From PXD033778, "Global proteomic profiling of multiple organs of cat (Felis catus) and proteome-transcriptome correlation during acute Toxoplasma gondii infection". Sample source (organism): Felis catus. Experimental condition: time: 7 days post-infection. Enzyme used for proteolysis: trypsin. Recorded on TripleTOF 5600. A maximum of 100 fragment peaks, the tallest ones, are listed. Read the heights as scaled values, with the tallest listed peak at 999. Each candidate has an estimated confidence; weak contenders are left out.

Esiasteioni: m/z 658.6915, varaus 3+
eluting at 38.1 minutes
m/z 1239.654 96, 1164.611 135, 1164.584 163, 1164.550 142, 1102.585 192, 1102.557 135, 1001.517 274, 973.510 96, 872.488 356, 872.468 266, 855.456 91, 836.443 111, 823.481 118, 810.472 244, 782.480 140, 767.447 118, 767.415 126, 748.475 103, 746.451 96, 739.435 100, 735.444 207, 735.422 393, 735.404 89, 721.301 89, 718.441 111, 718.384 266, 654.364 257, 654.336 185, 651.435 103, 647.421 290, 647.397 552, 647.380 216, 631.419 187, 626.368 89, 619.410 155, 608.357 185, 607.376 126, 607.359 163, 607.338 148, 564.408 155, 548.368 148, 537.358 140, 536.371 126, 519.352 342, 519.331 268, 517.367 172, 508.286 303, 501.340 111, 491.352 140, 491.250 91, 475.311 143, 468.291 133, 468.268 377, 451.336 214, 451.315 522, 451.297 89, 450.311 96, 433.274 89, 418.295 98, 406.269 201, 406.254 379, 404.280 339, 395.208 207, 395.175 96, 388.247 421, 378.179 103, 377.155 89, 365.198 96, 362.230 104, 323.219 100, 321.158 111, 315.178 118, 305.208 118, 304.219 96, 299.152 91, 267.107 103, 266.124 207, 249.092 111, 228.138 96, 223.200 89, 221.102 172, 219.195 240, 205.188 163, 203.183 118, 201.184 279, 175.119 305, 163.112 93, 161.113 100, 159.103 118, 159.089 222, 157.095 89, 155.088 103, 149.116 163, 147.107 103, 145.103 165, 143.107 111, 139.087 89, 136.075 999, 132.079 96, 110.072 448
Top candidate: (itraq8)-TLQYYEHQVIGYR
Assignment confidence: probable
Also possible: n/a
Explained intensity: 36%
Cleavages seen: 11 of 12
Taxon: Felis catus
Order taken from the database: G11-Y12
Identified fragments: {"imm. Y": 136.075, "b3": 647.397, "imm. H": 110.072, "y6": 735.422, "b1": 406.254, "b2": 519.352, "y1": 175.119, "y4": 508.286, "y8": 1001.517, "y6-NH3": 718.384, "y7": 872.468, "b4": 810.472, "y3": 395.208, "b6": 1102.585, "y5": 607.359, "y9": 1164.584, "a3": 619.410, "a2": 491.352, "a4": 782.480, "y2-NH3": 321.158, "b2-H2O": 501.340, "y3-NH3": 378.179, "b7": 1239.654, "y7-NH3": 855.456}